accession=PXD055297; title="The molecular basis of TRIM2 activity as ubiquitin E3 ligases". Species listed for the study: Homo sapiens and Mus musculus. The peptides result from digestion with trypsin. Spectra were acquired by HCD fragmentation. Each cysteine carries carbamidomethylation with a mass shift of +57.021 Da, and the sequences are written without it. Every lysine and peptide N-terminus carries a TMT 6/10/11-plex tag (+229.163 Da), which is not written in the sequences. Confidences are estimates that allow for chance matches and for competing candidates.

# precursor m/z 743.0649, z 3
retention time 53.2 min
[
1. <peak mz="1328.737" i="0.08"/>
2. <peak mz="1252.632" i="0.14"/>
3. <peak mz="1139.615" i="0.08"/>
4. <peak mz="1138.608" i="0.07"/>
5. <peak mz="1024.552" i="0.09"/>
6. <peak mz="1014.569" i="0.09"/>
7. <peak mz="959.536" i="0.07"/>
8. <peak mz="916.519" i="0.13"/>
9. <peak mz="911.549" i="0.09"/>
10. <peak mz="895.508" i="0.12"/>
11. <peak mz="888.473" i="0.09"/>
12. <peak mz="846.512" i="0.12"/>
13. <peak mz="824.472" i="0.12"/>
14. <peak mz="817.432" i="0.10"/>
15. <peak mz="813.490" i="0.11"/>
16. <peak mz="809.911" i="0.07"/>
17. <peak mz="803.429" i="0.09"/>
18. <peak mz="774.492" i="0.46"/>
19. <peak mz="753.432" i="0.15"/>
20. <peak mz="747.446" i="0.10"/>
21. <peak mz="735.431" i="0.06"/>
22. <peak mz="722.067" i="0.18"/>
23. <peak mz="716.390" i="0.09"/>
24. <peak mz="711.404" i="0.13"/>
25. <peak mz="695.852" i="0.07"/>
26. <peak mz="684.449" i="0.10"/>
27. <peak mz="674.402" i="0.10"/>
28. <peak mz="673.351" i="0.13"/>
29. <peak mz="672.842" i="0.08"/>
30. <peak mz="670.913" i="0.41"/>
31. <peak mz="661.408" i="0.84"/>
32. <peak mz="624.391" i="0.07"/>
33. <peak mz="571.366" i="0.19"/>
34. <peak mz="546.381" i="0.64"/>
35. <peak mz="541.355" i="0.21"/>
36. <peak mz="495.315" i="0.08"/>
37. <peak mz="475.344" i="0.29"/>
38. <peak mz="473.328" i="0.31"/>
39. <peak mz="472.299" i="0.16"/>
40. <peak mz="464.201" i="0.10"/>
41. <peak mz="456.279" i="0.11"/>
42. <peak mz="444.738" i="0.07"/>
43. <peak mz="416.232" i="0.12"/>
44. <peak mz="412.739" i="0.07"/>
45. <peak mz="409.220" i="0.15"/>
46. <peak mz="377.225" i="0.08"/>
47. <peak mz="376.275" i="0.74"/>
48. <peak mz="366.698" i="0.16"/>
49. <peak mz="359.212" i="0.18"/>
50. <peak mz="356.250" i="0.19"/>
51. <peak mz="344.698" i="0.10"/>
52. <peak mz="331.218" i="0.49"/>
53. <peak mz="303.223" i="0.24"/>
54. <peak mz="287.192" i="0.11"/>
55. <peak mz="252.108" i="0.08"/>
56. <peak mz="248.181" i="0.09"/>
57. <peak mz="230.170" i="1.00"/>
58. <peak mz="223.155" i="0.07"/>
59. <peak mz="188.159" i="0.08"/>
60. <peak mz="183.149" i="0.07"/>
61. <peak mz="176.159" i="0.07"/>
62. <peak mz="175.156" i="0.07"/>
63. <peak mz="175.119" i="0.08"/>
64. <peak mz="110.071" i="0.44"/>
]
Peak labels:
376.275 y1 +K
475.344 y2 +V
546.381 y3 +A
661.408 y4 +D
774.492 y5 +L
911.549 y6 +H
456.279 y6^2
331.218 b1 +T
541.355 b3 +PL
817.432 b5 +M[+15.9949]E
888.473 b6 +A
624.391 b4-CH4SO
753.432 b5-CH4SO
824.472 b6-CH4SO
895.508 b7-CH4SO
1024.552 b8-CH4SO
1252.632 b10-CH4SO
303.223 a1
252.108 internal NH
110.071 immonium H
230.170 cleaved tag
Possible sequences:
#1 TPLM[+15.9949]EAAENNHLDAVK: 0.99
Chemical formula: C90[13C]8H161N23[15N]2O31S; Theoretical neutral mass: 2226.1720 Da; Precursor mass error: +0.4 ppm; Explained intensity: 57%; Protein: Histone-lysine N-methyltransferase EHMT1 (Ehmt1, Q5DW34); Protein positions: 806-821; Organism: Mus musculus; Neutral mass: 2226.173 Da
Apparently also in the isolation window: ELVLESNPK, charge 2, m/z 743.95; its peaks: b2 472.299, y2 473.328, b3 571.366, y4 674.402, b4 684.449, b5 813.490, b7 1014.569